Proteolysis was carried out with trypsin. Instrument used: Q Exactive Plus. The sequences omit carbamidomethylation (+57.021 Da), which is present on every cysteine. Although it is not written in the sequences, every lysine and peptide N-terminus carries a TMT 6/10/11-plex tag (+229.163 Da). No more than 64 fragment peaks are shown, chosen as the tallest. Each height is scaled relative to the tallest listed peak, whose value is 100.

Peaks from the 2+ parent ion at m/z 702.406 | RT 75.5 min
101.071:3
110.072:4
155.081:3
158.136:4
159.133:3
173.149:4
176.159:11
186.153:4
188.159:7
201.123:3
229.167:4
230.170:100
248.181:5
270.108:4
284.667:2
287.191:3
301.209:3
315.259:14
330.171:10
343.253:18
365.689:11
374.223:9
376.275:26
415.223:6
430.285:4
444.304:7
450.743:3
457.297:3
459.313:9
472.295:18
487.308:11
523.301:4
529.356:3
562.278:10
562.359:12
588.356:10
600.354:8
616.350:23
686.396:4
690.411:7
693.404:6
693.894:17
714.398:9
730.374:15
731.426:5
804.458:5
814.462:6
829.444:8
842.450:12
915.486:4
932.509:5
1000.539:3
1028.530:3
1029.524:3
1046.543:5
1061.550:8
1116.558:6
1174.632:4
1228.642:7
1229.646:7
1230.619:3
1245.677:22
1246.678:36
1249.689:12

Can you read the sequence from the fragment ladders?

In neutral form, the 2+ precursor at m/z 702.406 has a mass of 1402.797 Da.

In the y series, reading runs from the C-terminus and begins at water plus a proton (19.018):
y1 376.275: +357.257 = K(+229.16)
y2 562.359: +186.084 = W
y3 690.411: +128.052 = Q
y4 804.458: +114.047 = N
y5 932.509: +128.051 = Q
y6 1061.550: +129.041 = E
From the final y ion to the full peptide (MH+): 342.25 = L/I with the terminal +229.16

b series read N-terminus first; origin at a proton (1.007):
b1 343.253: +342.246 = L/I with the terminal +229.16
b2 472.295: +129.042 = E
b3 600.354: +128.059 = Q
b4 714.398: +114.044 = N
b5 842.450: +128.052 = Q
b6 1028.530: +186.080 = W
Last b ion to whole peptide (MH+, less water): 357.26 = K(+229.16)

Answer: the peptide is LEQNQWK, with calculated mass 1402.797 Da. The steps do not tell L from I, so the letters chosen there are not shown by the ladders.

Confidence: almost certain, 99%
Identified fragments:
230.17,intact tag
376.28,y1
343.25,b1
472.30,b2
693.89,parent-NH3^2
315.26,a1
562.36,y2
842.45,b5
714.40,b4
600.35,b3
1061.55,y6
690.41,y3
444.30,a2
693.40,parent-H2O^2
814.46,a5
932.51,y5
804.46,y4
915.49,y5-NH3
686.40,a4
1029.52,b6 isotope
1028.53,b6
101.07,Imm-Q
1000.54,a6